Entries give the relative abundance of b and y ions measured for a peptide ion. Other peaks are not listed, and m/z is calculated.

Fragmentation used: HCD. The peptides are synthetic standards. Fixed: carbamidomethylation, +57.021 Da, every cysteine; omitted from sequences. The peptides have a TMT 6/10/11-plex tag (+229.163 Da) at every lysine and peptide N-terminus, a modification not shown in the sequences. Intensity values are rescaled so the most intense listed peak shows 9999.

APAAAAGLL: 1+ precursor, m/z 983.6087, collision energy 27
```
301.2073  6699 (b1)
398.2601  500 (b2)
444.2816  200 (y5)
469.2972  2500 (b3)
515.3188  200 (y6)
540.3343  5297 (b4)
611.3714  7299 (b5)
682.4086  7699 (b6)
683.4086  7900 (y8)
739.4300  5097 (b7)
852.5141  9999 (b8)
```

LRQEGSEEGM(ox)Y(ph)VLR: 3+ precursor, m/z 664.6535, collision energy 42
```
175.1190  9999 (y1)
250.1813  2300 (b2++)
288.2030  1999 (y2)
314.2106  800 (b3++)
343.2543  1000 (b1)
378.7319  2400 (b4++)
387.2714  1300 (y3)
407.2426  1300 (b5++)
450.7587  1500 (b6++)
499.3554  1100 (b2)
515.2800  3899 (b7++)
579.8013  3100 (b8++)
608.3120  6201 (b9++)
630.3011  2300 (y4)
681.8297  2199 (b10++)
```

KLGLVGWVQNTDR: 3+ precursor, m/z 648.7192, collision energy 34
```
175.1190  8900 (y1)
290.1459  500 (y2)
294.2177  1899 (b1++)
350.7597  1999 (b2++)
379.2704  4799 (b3++)
391.1936  400 (y3)
435.8125  9999 (b4++)
459.7250  200 (y7++)
485.3467  8998 (b5++)
505.2365  1300 (y4)
513.8574  6699 (b6++)
587.4281  500 (b1)
606.8971  7099 (b7++)
633.2951  3100 (y5)
656.4313  6201 (b8++)
700.5121  300 (b2)
720.4606  2800 (b9++)
732.3635  3000 (y6)
757.5336  400 (b3)
777.4821  1200 (b10++)
828.0059  300 (b11++)
870.6177  1100 (b4)
885.5193  3300 (b12++)
918.4428  1100 (y7)
969.6861  500 (b5)
975.4643  5000 (y8)
1026.7075  600 (b6)
1074.5327  1800 (y9)
1212.7869  200 (b7)
1244.6382  700 (y11)
1357.7223  300 (y12)
```

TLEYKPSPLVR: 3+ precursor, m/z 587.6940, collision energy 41
```
175.1190  9999 (y1)
274.1874  600 (y2)
331.2179  3200 (b1)
387.2714  200 (y3)
444.3019  1800 (b2)
484.3242  1600 (y4)
513.3371  500 (y7++)
547.3365  7597 (b5++)
571.3562  500 (y5)
573.3445  4899 (b3)
594.8687  1500 (y8++)
595.8629  800 (b6++)
639.3789  3999 (b7++)
659.3900  800 (y9++)
668.4090  5297 (y6)
687.9053  300 (b8++)
715.9321  1200 (y10++)
736.4079  1600 (b4)
744.4473  1700 (b9++)
793.9816  1200 (b10++)
1025.6669  300 (y7)
1093.6658  300 (b5)
1188.7302  400 (y8)
1190.7185  100 (b6)
1277.7506  300 (b7)
1317.7728  300 (y9)
1374.8033  400 (b8)
```

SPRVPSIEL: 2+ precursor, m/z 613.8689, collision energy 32
```
132.1019  500 (y1)
261.1445  700 (y2)
317.2022  1999 (b1)
335.2159  600 (b4++)
374.2286  100 (y3)
383.7423  200 (b5++)
483.8003  1700 (b7++)
548.3217  9999 (b8++)
558.3134  1500 (y5)
570.3561  600 (b3)
657.3818  300 (y6)
853.5093  200 (b6)
910.5356  1700 (y8)
966.5934  600 (b7)
1095.6360  300 (b8)
```